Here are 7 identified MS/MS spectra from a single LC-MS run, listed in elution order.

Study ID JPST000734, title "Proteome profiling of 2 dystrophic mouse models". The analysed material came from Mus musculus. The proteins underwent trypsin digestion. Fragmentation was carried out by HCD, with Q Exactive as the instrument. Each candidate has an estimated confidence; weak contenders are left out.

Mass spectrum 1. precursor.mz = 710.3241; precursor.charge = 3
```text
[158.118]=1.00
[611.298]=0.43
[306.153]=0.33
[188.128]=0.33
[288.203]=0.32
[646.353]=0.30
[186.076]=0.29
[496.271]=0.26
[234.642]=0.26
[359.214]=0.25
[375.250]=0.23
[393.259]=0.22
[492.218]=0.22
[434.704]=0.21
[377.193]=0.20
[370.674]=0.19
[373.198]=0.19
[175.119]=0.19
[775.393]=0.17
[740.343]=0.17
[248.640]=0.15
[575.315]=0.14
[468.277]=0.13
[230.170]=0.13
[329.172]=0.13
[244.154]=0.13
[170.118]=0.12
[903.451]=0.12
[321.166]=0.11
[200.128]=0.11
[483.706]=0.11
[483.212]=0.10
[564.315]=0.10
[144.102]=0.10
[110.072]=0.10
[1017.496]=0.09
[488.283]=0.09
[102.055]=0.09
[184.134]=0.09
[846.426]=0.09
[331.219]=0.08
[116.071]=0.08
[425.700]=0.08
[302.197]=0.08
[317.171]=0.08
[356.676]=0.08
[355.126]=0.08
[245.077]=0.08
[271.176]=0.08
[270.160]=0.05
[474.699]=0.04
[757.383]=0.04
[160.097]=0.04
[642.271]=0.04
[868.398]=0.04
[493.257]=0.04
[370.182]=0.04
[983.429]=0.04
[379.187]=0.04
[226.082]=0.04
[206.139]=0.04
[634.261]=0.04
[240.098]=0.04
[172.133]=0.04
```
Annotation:
- 175.119: y(1) +R
- 288.203: y(2) +L
- 488.283: y(4) +AE
- 575.315: y(5) +S
- 646.353: y(6) +A
- 775.393: y(7) +E
- 846.426: y(8) +A
- 903.451: y(9) +G
- 1017.496: y(10) +N
- 359.214: b(1) +(+229.16)-E
- 496.271: b(2) +H
- 248.640: b(2)++
- 611.298: b(3) +D
- 306.153: b(3)++
- 740.343: b(4) +E
- 370.674: b(4)++
- 868.398: b(5) +Q
- 434.704: b(5)++
- 983.429: b(6) +D
- 492.218: b(6)++
- 642.271: b(9)++ +ENG
- 271.176: y(2)-NH3
- 757.383: y(7)-H2O
- 425.700: b(5)-H2O++
- 483.212: b(6)-H2O++
- 483.706: b(6)-NH3++
- 331.219: a(1)
- 468.277: a(2)
- 245.077: int(DE)
- 102.055: Imm-E
- 110.072: Imm-H
- 230.170: intact tag
Top candidate: (+229.16)-EHDEQDENGAEASAELR, probability 99%
Monoisotopic mass: 2127.9508 Da; Precursor error: -0.1 ppm; Protein's organism: Mus musculus; Precursor neutral mass: 2127.950 Da; Order not fixed by the main ion series: A14-E15

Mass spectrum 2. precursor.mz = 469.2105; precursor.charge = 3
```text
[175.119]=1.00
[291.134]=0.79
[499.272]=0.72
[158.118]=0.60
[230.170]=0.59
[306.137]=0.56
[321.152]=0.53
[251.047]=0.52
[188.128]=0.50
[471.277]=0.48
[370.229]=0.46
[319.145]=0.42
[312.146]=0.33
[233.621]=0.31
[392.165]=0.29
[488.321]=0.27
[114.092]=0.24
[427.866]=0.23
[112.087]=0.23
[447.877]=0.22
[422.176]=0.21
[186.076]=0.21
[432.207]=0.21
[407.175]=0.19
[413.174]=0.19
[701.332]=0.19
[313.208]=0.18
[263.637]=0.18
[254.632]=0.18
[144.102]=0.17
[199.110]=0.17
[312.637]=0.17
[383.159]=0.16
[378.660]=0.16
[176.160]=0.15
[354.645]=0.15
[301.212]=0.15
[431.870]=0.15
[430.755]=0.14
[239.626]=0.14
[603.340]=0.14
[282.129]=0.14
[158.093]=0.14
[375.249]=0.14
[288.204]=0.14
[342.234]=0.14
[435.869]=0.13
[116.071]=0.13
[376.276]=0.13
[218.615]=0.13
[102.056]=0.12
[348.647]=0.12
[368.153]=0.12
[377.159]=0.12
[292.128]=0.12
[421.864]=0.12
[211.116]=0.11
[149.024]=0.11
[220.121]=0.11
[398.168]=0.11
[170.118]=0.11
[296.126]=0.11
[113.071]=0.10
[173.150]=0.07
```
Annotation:
- 175.119: y(1) +R
- 288.204: y(2) +L
- 488.321: y(4) +SI
- 321.152: y(5)++ +D(+37.95)
- 378.660: y(6)++ +D
- 422.176: y(7)++ +S
- 158.093: y(1)-NH3
- 312.146: y(5)-H2O++
- 312.637: y(5)-NH3++
- 413.174: y(7)-H2O++
- 370.229: b(2)-CH4SO
- 499.272: b(3)-CH4SO
- 701.332: b(5)-CH4SO
- 447.877: p-CH4SO+++
- 102.056: Imm-E
- 112.087: Imm-R-NH3
- 230.170: intact tag
Top candidate: (+229.16)-M(+15.99)GESDDSILR plus a calcium ion in place of two protons (+37.947 Da), site not determined, probability 90%
Precursor neutral mass: 1404.610 Da

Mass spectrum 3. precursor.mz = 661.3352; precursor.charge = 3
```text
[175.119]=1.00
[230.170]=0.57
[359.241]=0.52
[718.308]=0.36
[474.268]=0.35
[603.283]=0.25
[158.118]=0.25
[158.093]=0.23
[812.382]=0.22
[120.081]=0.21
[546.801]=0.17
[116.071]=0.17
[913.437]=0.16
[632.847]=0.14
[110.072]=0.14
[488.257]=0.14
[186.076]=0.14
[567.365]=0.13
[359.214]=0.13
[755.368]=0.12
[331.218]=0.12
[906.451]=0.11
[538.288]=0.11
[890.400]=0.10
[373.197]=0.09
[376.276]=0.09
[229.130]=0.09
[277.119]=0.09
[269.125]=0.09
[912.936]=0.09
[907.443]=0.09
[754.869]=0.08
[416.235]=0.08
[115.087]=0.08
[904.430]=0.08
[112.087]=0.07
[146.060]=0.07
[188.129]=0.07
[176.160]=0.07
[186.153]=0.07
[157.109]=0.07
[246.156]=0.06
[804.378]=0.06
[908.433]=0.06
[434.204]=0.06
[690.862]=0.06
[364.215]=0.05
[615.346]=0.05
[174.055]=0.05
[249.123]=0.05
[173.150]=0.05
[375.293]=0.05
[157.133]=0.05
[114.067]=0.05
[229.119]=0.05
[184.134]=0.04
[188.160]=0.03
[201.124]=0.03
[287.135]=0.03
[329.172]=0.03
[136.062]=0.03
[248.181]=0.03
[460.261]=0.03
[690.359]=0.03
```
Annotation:
- 175.119: y(1) +R
- 246.156: y(2) +A
- 359.241: y(3) +L
- 474.268: y(4) +D
- 632.847: y(8)++
- 690.359: y(9)++ +D
- 359.214: b(1) +(+229.16)-E
- 488.257: b(2) +E
- 603.283: b(3) +D
- 718.308: b(4) +D
- 538.288: b(5)++ +K(+229.16)
- 754.869: b(8)++ +W(+3.99)QD
- 812.382: b(9)++ +D
- 157.109: y(1)-H2O
- 158.093: y(1)-NH3
- 229.130: y(2)-NH3
- 890.400: y(7)-NH3
- 331.218: a(1)
- 460.261: a(2)
- 201.124: int(DL-CO)
- 229.119: int(DL)
- 112.087: Imm-R-NH3
- 230.170: intact tag
- 755.368: b(8)++ M+1
Top candidate: (+229.16)-EEDDK(+229.16)W(+3.99)QDDLAR, probability 85%; something else, probability 15%
Monoisotopic mass: 1980.9794 Da; Precursor error: +2.2 ppm; Protein's organism: Mus musculus; Precursor neutral mass: 1980.984 Da; Order not fixed by the main ion series: W6-D8

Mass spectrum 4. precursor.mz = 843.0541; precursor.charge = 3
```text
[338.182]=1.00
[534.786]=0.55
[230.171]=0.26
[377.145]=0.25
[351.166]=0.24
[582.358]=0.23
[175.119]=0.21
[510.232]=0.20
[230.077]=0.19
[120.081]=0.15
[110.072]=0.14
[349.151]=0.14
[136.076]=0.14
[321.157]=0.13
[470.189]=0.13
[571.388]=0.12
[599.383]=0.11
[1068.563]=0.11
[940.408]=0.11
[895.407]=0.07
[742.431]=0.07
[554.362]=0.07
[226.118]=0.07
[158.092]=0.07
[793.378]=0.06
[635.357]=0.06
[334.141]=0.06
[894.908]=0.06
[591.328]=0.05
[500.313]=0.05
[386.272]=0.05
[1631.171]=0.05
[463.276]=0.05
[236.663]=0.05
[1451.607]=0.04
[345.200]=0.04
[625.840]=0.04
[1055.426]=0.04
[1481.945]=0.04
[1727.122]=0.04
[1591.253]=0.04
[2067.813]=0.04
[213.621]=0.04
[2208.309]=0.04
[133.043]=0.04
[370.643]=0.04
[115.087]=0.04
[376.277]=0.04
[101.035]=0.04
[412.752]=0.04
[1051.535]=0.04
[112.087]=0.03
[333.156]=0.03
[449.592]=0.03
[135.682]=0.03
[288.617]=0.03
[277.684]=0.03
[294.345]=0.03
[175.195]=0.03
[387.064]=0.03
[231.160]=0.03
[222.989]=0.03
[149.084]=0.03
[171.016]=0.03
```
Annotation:
- 175.119: y(1) +R
- 338.182: y(2) +Y
- 510.232: y(4) +GD
- 940.408: y(8)
- 1055.426: y(9) +D
- 386.272: b(1) +(+229.16)-R
- 500.313: b(2) +N
- 599.383: b(3) +V
- 412.752: b(5)++ +PQ
- 1068.563: b(7) +ED
- 534.786: b(7)++
- 591.328: b(8)++ +I
- 793.378: b(11)++ +C(+57.02)ED
- 158.092: y(1)-NH3
- 321.157: y(2)-NH3
- 582.358: b(3)-NH3
- 1051.535: b(7)-NH3
- 571.388: a(3)
- 226.118: int(PQ)
- 470.189: int(PQED)
- 112.087: Imm-R-NH3
- 133.043: Imm-C(cam)
- 136.076: Imm-Y
- 230.171: intact tag
Top candidate: (+229.16)-RNVPQEDIC(+57.02)EDSDIDGDYR isolated at M+2, probability 99%
Monoisotopic mass: 2524.1339 Da; Protein's organism: Mus musculus; Precursor neutral mass: 2526.140 Da (M+2 peak); Order not fixed by the main ion series: P4-Q5, E6-D7, C9-E10, S12-D15, G16-D17

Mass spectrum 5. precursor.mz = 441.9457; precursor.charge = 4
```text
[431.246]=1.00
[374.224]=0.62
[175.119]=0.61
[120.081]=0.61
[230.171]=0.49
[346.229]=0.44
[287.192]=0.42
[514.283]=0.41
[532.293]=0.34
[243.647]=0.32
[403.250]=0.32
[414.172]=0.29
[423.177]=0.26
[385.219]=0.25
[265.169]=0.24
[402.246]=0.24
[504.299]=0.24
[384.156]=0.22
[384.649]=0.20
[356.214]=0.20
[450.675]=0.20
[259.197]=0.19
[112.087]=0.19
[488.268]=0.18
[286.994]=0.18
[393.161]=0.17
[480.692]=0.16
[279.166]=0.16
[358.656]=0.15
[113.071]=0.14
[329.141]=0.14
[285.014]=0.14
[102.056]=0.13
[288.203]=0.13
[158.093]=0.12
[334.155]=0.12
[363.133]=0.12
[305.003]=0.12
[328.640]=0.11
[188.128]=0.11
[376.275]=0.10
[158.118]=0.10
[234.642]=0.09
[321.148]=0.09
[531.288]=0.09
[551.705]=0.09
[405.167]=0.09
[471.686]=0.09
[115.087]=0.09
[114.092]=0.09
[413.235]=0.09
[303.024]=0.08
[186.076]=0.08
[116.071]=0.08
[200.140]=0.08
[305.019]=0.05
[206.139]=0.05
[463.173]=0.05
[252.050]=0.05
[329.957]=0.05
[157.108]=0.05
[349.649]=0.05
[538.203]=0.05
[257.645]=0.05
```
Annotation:
- 175.119: y(1) +R
- 288.203: y(2) +L
- 402.246: y(3) +N
- 531.288: y(4) +E
- 423.177: y(6)++ +E(+37.95)F
- 480.692: y(7)++ +D
- 538.203: y(8)++ +D
- 287.192: b(1) +(+229.16)-G
- 374.224: b(2) +S
- 431.246: b(3) +G
- 532.293: b(4) +T
- 157.108: y(1)-H2O
- 158.093: y(1)-NH3
- 385.219: y(3)-NH3
- 414.172: y(6)-H2O++
- 471.686: y(7)-H2O++
- 356.214: b(2)-H2O
- 413.235: b(3)-H2O
- 514.283: b(4)-H2O
- 259.197: a(1)
- 346.229: a(2)
- 403.250: a(3)
- 504.299: a(4)
- 102.056: Imm-E
- 112.087: Imm-R-NH3
- 120.081: Imm-F
- 230.171: intact tag
Top candidate: (+229.16)-GSGTASDDEFENLR and a calcium ion in place of two protons (+37.947 Da), position not fixed by the fragments, probability 90%
Protein's organism: Mus musculus; Precursor neutral mass: 1763.754 Da

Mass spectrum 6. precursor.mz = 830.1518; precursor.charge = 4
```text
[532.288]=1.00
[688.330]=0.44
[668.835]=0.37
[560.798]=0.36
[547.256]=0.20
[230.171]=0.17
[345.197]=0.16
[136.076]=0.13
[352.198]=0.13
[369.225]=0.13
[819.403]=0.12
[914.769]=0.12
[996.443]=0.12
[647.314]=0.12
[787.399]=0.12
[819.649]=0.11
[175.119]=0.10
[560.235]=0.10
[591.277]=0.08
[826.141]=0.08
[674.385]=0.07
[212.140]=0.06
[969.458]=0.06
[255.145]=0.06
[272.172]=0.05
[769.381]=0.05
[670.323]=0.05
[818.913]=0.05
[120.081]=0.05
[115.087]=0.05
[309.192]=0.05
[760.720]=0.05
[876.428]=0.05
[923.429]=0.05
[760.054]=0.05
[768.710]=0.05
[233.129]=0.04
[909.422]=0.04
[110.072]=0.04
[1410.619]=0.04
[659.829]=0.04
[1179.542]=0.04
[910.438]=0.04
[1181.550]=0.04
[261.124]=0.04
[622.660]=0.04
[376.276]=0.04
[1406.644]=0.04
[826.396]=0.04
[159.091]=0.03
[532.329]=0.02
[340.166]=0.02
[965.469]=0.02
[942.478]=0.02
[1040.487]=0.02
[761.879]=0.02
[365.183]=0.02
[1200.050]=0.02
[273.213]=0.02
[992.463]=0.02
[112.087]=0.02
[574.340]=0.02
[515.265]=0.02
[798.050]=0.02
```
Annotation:
- 175.119: y(1) +R
- 272.172: y(2) +P
- 369.225: y(3) +P
- 532.288: y(4) +Y
- 647.314: y(5) +D
- 996.443: y(8) +SFD
- 1410.619: y(12)
- 345.197: b(1) +(+229.16)-D
- 547.256: b(3) +SD
- 560.798: b(6)++ +K(+229.16)TD
- 668.835: b(8)++ +TD
- 761.879: b(9)++ +W
- 255.145: y(2)-NH3
- 352.198: y(3)-NH3
- 515.265: y(4)-NH3
- 659.829: b(8)-H2O++
- 233.129: int(YP-CO)
- 261.124: int(YP)
- 574.340: int(DK(+229.16)T)
- 112.087: Imm-R-NH3
- 120.081: Imm-F
- 136.076: Imm-Y
- 159.091: Imm-W
- 230.171: intact tag
Top candidate: (+229.16)-DSDK(+229.16)TDTDWRARPTTDSFDDYPPR isolated at M+2, probability 90%
Monoisotopic mass: 3314.5846 Da; Protein's organism: Mus musculus; Precursor neutral mass: 3316.578 Da (M+2 peak); Order not fixed by the main ion series: S2-D3, K4-D6, T7-D8, R10-R12, P13-D16, S17-D19

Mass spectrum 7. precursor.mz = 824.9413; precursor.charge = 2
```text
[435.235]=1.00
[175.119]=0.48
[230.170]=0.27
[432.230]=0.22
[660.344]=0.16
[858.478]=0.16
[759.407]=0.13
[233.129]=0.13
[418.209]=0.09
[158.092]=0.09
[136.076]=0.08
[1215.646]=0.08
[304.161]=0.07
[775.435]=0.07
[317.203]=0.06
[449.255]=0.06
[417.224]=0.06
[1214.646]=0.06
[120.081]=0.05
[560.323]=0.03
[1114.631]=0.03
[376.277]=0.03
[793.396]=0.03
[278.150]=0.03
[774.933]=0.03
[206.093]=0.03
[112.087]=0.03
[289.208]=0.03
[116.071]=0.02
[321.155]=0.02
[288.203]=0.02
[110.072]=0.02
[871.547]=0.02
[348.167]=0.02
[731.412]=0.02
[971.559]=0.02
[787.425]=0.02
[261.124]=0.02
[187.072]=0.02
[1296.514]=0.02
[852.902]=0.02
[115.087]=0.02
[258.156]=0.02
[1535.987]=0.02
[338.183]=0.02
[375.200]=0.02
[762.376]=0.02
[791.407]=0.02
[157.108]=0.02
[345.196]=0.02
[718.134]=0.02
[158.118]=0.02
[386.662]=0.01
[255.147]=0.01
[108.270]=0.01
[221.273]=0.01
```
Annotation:
- 175.119: y(1) +R
- 338.183: y(2) +Y
- 435.235: y(3) +P
- 791.407: y(6) +IQD
- 317.203: b(1) +(+229.16)-S
- 432.230: b(2) +D
- 660.344: b(3) +K(+100.02)
- 759.407: b(4) +V
- 858.478: b(5) +V
- 971.559: b(6) +I
- 1214.646: b(8) +QD
- 157.108: y(1)-H2O
- 158.092: y(1)-NH3
- 321.155: y(2)-NH3
- 417.224: y(3)-H2O
- 418.209: y(3)-NH3
- 289.208: a(1)
- 731.412: a(4)
- 233.129: int(PY-CO)
- 261.124: int(PY)
- 112.087: Imm-R-NH3
- 136.076: Imm-Y
- 230.170: intact tag
- 1215.646: b(8) M+1
Top candidate: (+229.16)-SDK(+100.02)VVIQDPYR, probability 90%
Monoisotopic mass: 1647.8671 Da; Precursor error: +0.6 ppm; Protein's organism: Mus musculus; Precursor neutral mass: 1647.868 Da; Order not fixed by the main ion series: Q7-D8